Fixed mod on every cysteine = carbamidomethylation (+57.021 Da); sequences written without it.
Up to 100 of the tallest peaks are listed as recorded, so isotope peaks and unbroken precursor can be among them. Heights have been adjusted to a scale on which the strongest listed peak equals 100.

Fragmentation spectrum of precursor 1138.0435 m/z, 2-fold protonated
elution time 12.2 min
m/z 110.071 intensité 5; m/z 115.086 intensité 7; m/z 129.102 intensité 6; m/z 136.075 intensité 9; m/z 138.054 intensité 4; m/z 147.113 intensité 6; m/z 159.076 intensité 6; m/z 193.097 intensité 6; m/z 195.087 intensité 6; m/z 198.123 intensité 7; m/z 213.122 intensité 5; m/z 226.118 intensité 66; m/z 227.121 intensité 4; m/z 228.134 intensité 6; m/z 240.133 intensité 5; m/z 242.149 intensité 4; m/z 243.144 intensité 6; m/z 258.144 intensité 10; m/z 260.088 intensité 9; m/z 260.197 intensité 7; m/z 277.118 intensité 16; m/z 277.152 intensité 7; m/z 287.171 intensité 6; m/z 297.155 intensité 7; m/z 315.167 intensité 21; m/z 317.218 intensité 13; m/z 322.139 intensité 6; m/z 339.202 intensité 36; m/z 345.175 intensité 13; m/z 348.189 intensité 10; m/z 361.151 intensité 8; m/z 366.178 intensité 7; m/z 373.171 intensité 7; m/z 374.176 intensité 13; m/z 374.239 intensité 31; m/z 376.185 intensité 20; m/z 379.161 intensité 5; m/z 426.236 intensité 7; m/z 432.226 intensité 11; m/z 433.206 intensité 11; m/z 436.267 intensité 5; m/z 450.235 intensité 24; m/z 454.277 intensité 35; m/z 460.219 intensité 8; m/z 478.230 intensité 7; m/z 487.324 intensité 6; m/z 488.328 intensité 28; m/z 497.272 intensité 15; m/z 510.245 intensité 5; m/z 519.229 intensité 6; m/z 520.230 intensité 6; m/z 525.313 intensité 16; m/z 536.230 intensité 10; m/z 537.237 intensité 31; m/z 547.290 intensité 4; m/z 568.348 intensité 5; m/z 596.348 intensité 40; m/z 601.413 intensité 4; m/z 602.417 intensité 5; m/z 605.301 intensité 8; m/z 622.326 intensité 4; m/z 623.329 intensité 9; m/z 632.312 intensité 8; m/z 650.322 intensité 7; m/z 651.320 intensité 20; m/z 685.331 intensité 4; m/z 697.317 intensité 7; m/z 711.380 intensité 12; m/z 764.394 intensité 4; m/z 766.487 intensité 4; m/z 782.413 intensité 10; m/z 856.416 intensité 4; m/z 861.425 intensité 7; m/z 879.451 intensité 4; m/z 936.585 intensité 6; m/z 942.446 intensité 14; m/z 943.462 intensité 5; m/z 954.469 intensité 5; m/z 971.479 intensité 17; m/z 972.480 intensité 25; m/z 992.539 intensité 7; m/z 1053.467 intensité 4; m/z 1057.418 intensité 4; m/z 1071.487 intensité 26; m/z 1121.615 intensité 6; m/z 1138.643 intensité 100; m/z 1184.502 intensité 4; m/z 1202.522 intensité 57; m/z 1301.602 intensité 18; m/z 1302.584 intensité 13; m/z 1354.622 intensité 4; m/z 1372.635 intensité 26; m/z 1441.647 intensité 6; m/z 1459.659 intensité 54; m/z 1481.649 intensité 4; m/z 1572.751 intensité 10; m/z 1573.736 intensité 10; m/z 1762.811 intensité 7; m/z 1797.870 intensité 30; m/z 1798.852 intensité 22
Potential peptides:
1) TGVGYPQLSAVMECADAAHGLK (0.99)
Formula: C97H155N27O32S2; Monoisotopic mass: 2274.0773 Da; Intensity explained: 51%; Bond coverage: 19 of 21; Measured neutral mass: 2274.072 Da
Fragment assignments: 110.071 -> H immonium, 129.102 -> y1-H2O, 136.075 -> Y immonium, 147.113 -> y1, 159.076 -> b2, 195.087 -> int. HG, 198.123 -> int. PQ-CO, 226.118 -> int. PQ, 227.121 -> int. PQ 13C, 240.133 -> b3-H2O, 242.149 -> int. QL, 258.144 -> b3, 260.197 -> y2, 287.171 -> a4, 297.155 -> b4-H2O, 315.167 -> b4, 317.218 -> y3, 339.202 -> int. PQL, 426.236 -> int. PQLS, 436.267 -> y4-H2O, 450.235 -> a5, 454.277 -> y4, 460.219 -> b5-H2O, 478.230 -> b5, 497.272 -> int. PQLSA, 525.313 -> y5, 596.348 -> y6, 685.331 -> b7-H2O, 711.380 -> y7, 782.413 -> y8, 942.446 -> y9, 1053.467 -> y10-H2O, 1071.487 -> y10, 1202.522 -> y11, 1301.602 -> y12, 1354.622 -> y13-H2O, 1372.635 -> y13, 1441.647 -> y14-H2O, 1459.659 -> y14, 1572.751 -> y15, 1797.870 -> y17

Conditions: The sample: material: cells. Proteolytic enzyme: trypsin. The instrument used was Orbitrap Fusion Lumos.